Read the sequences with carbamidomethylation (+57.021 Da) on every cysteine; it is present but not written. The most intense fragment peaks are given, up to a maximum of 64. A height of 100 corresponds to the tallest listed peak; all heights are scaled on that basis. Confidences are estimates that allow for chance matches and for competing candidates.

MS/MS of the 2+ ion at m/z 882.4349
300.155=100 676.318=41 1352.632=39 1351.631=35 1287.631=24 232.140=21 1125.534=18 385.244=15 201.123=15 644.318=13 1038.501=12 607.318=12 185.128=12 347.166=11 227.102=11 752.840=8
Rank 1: LADLPESGQM[Oxidation]VLFDGR
P(correct): 99%
PTMs: oxidation on M10 | Chemical formula: C76H122N20O26S | Monoisotopic mass: 1762.8560 Da | Precursor mass error: -0.4 ppm | Stretches of unproven order: L1-A2, P5-E6, G8-V11, L12-F13, G15-R16
Fragment assignments:
300.155=100[b3] 676.318=41[y12^2] 1352.632=39[y12 iso1] 1351.631=35[y12] 1287.631=24[y12-64] 232.140=21[y2] 1125.534=18[y10] 385.244=15[?] 201.123=15[?] 644.318=13[y12-64^2] 1038.501=12[y9] 607.318=12[y5] 185.128=12[b2] 347.166=11[y3] 227.102=11[internal PE] 752.840=8[?]

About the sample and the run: Proteolysis was carried out with trypsin. What were the spectra measured on? Orbitrap Astral.